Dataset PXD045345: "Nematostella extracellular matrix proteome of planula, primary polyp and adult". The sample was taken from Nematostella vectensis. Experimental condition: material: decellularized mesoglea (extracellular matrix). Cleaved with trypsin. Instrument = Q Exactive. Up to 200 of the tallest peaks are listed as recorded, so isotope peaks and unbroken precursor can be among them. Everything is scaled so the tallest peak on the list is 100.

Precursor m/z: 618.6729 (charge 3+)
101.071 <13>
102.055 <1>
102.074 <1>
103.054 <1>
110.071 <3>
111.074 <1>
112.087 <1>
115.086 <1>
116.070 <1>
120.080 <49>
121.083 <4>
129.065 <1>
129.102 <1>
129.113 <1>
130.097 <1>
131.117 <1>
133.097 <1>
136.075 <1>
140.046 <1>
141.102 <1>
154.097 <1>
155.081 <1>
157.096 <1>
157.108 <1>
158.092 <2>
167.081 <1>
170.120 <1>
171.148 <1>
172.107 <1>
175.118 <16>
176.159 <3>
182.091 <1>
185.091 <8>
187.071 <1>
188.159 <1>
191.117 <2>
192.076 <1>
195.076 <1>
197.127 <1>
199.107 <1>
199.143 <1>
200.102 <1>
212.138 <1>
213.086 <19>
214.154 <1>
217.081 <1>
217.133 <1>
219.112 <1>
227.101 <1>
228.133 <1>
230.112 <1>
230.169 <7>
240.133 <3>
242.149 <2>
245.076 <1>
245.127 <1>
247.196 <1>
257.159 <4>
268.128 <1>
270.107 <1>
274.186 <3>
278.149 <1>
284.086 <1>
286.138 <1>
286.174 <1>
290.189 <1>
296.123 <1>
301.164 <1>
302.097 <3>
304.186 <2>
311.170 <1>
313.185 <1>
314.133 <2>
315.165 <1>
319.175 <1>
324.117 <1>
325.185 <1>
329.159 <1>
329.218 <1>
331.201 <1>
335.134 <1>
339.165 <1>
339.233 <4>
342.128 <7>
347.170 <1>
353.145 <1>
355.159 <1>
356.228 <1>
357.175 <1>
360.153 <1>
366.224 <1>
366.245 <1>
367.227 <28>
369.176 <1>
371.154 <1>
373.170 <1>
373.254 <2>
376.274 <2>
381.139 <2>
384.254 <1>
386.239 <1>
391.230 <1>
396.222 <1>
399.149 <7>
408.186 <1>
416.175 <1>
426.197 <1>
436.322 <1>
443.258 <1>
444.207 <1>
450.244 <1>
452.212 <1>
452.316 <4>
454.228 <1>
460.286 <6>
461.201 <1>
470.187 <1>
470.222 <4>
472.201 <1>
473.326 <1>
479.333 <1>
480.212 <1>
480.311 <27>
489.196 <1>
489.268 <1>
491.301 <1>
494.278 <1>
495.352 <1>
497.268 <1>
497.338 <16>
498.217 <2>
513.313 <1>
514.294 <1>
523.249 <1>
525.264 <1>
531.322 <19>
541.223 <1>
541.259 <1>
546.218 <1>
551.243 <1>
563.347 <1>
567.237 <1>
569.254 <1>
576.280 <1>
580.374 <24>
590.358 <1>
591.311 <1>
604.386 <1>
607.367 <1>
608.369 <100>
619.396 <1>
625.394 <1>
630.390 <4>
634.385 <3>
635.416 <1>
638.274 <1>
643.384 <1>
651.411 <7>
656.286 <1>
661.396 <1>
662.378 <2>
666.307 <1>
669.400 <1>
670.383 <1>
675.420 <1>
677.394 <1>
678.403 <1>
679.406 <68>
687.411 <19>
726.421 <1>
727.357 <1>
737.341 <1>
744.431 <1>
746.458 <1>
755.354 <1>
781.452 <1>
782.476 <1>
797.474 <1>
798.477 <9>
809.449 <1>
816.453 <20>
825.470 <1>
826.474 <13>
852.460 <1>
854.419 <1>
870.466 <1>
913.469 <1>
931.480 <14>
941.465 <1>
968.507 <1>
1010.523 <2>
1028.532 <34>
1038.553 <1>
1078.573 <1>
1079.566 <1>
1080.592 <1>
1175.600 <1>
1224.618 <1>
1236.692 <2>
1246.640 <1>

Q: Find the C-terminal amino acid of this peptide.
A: Arginine, i.e. R.

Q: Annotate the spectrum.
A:
101.07,imm Q
102.06,imm E
102.07,imm Q+i
110.07,imm H
111.07,imm H+i
112.09,imm R-17
120.08,imm F
121.08,imm F+i
129.10,GV-28 internal
129.11,imm R
157.10,GV internal
157.11,y1-18
158.09,y1-17
171.15,VV-28 internal
172.11,QA-28 internal
175.12,y1
185.09,PD-28 internal
187.07,EG internal
191.12,AF-28 internal
199.14,VV internal
200.10,QA internal
213.09,PD internal
214.15,LQ-28 internal
217.08,DE-28 internal
217.13,FP-28 internal
219.11,AF internal
228.13,GVA internal
230.17,intact tag
242.15,LQ internal
245.08,DE internal
245.13,FP internal
257.16,y2-17
268.13,EGV-18 internal
274.19,y2
284.09,DEG-18 internal
286.14,EGV internal
286.17,SVV internal
302.10,DEG internal
313.19,LQA internal
315.17,GVAS internal
324.12,PDE-18 internal
331.20,b4-18^2
339.23,a1
342.13,PDE internal
347.17,QAF internal
356.23,y3-17
357.18,EGVA internal
360.15,FPD internal
367.23,b1
373.25,y3
399.15,PDEG internal
443.26,y4-17
452.32,a2
460.29,y4
480.31,b2
489.20,FPDE internal
498.22,PDEGV internal
513.31,y5-18
514.29,y5-17
531.32,y5
569.25,PDEGVA internal
580.37,a3
590.36,b3-18
608.37,b3
630.39,y6
651.41,a4
661.40,b4-18
662.38,b4-17
669.40,y7-18
670.38,y7-17
679.41,b4
687.41,y7
798.48,a5
809.45,b5-17
816.45,y8
826.47,b5
913.47,y9-18
931.48,y9
1010.52,y10-18
1028.53,y10
1038.55,b7
1175.60,y11
1224.62,b9
1246.64,y12

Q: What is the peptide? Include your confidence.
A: [TMT6plex]-HLQAFPDEGVASVVR
Confidence: 99%

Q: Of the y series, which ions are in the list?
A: y1, y2, y3, y4, y5, y6, y7, y8, y9, y10, y11 and y12.

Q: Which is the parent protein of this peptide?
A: ATPase dynein-related AAA domain-containing protein (NEMVEDRAFT_v1g1563, A7T4U1), residues 221 to 235.

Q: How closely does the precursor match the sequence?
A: The mass error is -1.6 ppm, as the calculated m/z is 618.6739.